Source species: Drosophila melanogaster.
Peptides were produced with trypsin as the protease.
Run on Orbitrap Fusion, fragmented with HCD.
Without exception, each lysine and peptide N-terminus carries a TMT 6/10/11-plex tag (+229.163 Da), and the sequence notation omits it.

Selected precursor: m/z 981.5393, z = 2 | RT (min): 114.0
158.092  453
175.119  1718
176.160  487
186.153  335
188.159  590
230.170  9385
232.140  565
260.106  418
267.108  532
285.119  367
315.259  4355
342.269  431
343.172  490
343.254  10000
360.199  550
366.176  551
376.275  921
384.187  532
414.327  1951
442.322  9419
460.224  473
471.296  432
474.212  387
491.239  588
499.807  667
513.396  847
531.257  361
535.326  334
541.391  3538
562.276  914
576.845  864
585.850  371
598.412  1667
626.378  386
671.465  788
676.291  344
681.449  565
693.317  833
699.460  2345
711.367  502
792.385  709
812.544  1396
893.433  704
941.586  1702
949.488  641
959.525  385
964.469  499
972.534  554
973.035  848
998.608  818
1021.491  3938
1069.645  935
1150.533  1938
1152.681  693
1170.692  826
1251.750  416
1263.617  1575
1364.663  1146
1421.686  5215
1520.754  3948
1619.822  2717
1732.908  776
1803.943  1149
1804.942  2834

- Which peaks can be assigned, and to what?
  158.092 is y1-NH3, 175.119 is y1, 230.170 is tag ion, 232.140 is y2, 260.106 is MQ internal, 315.259 is a1, 343.172 is y3-NH3, 343.254 is b1, 360.199 is y3, 414.327 is a2, 442.322 is b2, 474.212 is y4-NH3, 491.239 is y4, 513.396 is a3, 541.391 is b3, 562.276 is y5, 598.412 is b4, 671.465 is a5, 676.291 is y6-NH3, 681.449 is b5-H2O, 693.317 is y6, 699.460 is b5, 792.385 is y7, 812.544 is b6, 893.433 is y8, 941.586 is b7, 964.469 is y9, 972.534 is prec-H2O++, 973.035 is prec-H2O++ isotope, 998.608 is b8, 1021.491 is y10, 1069.645 is b9, 1150.533 is y11, 1152.681 is b10-H2O, 1170.692 is b10, 1251.750 is b11-H2O, 1263.617 is y12, 1364.663 is y13, 1421.686 is y14, 1520.754 is y15, 1619.822 is y16

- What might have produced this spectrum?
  {"LVVGTLEGATVMAMQGR": "99%"}

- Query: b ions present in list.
  b1, b2, b3, b4, b5, b6, b7, b8, b9 and b10.